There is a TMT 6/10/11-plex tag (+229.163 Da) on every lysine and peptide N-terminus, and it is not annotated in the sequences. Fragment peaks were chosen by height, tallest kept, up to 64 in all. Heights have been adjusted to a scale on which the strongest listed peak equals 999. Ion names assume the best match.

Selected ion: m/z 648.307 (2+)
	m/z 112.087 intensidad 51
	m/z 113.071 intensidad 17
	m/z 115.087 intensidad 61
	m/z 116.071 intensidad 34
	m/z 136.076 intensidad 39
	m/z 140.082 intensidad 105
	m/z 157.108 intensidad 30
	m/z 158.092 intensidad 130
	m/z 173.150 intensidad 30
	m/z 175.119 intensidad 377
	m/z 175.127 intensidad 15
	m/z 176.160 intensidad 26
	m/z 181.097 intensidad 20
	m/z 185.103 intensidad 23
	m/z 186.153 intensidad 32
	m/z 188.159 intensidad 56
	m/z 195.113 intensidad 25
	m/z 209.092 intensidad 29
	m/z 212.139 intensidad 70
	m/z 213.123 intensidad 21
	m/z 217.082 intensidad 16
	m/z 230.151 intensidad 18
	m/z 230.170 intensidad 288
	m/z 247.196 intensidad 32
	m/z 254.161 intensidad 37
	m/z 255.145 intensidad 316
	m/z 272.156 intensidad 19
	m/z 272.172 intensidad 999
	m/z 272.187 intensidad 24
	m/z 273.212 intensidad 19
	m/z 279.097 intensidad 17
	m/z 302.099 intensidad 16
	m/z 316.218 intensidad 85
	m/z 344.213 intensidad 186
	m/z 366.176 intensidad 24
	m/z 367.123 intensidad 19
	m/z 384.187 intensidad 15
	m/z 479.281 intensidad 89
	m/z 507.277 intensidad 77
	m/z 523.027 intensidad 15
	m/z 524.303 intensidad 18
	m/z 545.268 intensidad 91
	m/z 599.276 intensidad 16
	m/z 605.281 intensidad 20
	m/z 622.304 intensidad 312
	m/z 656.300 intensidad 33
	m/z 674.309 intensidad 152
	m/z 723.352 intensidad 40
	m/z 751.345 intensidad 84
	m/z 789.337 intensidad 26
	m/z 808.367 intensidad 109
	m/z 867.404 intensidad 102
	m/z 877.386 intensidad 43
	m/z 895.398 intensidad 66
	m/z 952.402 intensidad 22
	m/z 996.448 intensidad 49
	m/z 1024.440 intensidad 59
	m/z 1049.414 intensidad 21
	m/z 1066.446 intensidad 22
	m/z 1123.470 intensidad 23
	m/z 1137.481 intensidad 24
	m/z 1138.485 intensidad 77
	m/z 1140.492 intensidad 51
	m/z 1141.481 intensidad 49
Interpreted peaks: imm R-NH3 (112.087); imm Y (136.076); y1-H2O (157.108); y1-NH3 (158.092); y1 (175.119); SE internal (217.082); whole tag (230.170); y2-H2O (254.161); y2-NH3 (255.145); y2 (272.172); YD internal (279.097); DEG internal (302.099); a1 (316.218); b1 (344.213); y3-NH3 (384.187); a2 (479.281); b2 (507.277); y5 (545.268); b3-NH3 (605.281); b3 (622.304); y6-H2O (656.300); y6 (674.309); a4 (723.352); b4 (751.345); y7 (789.337); b5 (808.367); a6 (867.404); b6-H2O (877.386); b6 (895.398); y8 (952.402); a7 (996.448); b7 (1024.440)
Leading candidate: NYDEGSEPR - 0.99
PTMs: only the fixed ones
Share of listed intensity explained: 79%
Bond coverage: 8 of 8
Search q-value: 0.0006
Precursor neutral mass: 1294.599 Da
Termini: one end was not made by the enzyme
Order taken from the database: none

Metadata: Biological source: Lathyrus oleraceus subsp. oleraceus. Enzymatic digestion was performed using trypsin. Instrument: Q Exactive; fragmentation: HCD.